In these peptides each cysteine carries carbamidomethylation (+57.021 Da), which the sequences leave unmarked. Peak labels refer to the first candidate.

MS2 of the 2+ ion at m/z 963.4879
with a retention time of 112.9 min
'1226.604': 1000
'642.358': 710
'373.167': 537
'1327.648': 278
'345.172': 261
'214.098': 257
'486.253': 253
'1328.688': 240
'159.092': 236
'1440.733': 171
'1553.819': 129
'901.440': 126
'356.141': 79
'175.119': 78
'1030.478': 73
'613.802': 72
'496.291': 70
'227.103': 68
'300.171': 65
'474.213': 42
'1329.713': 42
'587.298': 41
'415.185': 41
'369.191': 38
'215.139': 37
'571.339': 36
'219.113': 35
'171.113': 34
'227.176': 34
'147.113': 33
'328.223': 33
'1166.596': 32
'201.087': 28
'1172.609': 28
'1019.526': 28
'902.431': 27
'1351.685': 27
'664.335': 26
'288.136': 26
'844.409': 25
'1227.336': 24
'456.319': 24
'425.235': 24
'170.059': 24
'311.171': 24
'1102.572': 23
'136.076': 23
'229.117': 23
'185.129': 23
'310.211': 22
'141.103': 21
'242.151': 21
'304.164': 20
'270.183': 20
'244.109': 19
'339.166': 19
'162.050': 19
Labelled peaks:
W immonium 159.092
AV internal 171.113
y1 175.119
LT internal 215.139
LL internal 227.176
VE internal 229.117
AAV internal 242.151
WL internal 300.171
y2 304.164
LLT-H2O internal 310.211
LLT internal 328.223
a2 345.172
b2 373.167
b3 486.253
y12++ 613.802
y6 642.358
y13++ 664.335
y8 844.409
y9 901.440
y10 1030.478
y12 1226.604
y13 1327.648
y14 1440.733
y15 1553.819
Candidate peptides:
1) WWLLTPVEGSDPAAVER (0.99)
Modified residues: none; Mass error: -3.7 ppm; Bonds covered: 10 of 16; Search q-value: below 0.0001; Taxon: Paracoccus denitrificans; Observed mass: 1924.961 Da

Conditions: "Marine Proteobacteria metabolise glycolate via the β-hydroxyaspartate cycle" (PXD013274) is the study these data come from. Species sampled: Paracoccus denitrificans PD1222. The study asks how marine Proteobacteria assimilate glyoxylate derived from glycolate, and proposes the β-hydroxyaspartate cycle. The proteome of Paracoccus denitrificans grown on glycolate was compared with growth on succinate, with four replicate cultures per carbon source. Sample details: strain: PD1222; material: cells; time: mid-exponential phase; extract: SDS lysate, tryptic peptides (SP3). Proteins were digested with trypsin. Spectrometer: Q Exactive.